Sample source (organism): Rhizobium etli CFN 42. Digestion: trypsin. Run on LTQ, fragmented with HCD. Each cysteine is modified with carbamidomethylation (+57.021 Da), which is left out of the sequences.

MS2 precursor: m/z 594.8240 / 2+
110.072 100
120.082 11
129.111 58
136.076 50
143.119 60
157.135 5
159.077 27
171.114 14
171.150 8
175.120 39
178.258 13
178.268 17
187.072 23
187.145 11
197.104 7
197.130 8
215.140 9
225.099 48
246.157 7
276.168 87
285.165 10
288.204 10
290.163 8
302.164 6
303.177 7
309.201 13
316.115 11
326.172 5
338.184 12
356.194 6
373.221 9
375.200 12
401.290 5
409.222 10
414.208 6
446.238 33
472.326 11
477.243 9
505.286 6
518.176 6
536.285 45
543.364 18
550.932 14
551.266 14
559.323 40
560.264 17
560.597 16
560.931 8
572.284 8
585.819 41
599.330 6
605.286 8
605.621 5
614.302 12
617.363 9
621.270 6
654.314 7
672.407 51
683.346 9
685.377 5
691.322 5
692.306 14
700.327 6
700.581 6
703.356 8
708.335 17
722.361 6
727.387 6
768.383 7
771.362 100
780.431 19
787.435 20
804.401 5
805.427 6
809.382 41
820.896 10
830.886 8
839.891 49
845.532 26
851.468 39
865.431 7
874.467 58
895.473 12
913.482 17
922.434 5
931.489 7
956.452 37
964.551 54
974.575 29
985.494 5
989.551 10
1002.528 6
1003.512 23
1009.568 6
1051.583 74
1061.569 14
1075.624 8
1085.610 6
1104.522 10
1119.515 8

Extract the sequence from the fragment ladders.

Taking the precursor at m/z 594.8240 with its charge of 2+, we get a neutral mass of 1187.633 Da.

The y series is read from the C-terminus and starts from water plus a proton (19.018):
y1 175.120: +156.102 = R
y2 276.168: +101.048 = T
y? 617.363: +341.195 = an unassigned stretch
y? 780.431: +163.068 = Y
y? 851.468: +71.037 = A
y? 964.551: +113.083 = L/I
y? 1051.583: +87.032 = S
Remaining mass between the last y ion and MH+: 137.06 = H

b series (read from the N-terminus; start 1.007, a proton):
b2 225.099: +224.092 = maybe H + S; order not shown
b3 338.184: +113.085 = L/I
b4 409.222: +71.038 = A
b5 572.284: +163.062 = Y
b6 685.377: +113.093 = L/I
b8 913.482: +228.105 = maybe D + L/I, or E + V, or M + P, or N + N; order not shown
Last b ion to MH+ minus water: 257.15 = maybe E + K, or R + T; order not shown

From these steps alone: HSLAYL<228.105>TR. L = Leu or Ile.

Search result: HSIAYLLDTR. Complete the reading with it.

228.105 Da is LD, whose residues add up to 228.111.
Total: 1187.630 Da calculated, 1187.633 Da from the precursor.

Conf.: 99%
Peak annotations:
110.07: imm. H
276.17: y2
1051.58: y9
964.55: y8
136.08: imm. Y
225.10: b2
585.82: parent-H2O 2+
175.12: y1
851.47: y7
780.43: y6
913.48: b8
895.47: b8-H2O
338.18: b3
409.22: b4
617.36: y5
572.28: b5
197.10: a2
685.38: b6
Another precursor seems to contribute: DAESDIIAAER (2+), giving b2 187.07, b3 316.12, y3 375.20, y4 446.24, b5 518.18, y5 559.32, y6 672.41, y7 787.44, y8 874.47, y9 1003.51